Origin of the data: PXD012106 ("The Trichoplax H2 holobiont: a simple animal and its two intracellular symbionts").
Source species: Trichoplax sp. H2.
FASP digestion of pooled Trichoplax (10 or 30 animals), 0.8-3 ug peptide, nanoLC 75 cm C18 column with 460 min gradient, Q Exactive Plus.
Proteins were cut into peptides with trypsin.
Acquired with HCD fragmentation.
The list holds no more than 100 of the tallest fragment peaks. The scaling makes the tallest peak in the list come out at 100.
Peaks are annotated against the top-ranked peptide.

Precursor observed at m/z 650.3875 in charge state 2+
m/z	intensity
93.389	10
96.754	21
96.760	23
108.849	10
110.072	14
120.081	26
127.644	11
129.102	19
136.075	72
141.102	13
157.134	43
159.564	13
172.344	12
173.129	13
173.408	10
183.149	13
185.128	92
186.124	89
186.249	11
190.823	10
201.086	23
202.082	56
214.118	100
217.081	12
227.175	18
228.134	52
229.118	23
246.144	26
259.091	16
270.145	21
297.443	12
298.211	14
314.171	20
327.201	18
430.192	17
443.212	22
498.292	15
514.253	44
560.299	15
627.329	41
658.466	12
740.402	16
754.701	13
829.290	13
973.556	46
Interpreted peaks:
973.56  y8+
214.12  b2+
327.20  b3+
129.10  y1-H2O+
186.12  a2+
120.08  imm(F)
Possible peptides:
#1 NVIPIFDQILK (0.60)
Observed mass: 1298.760 Da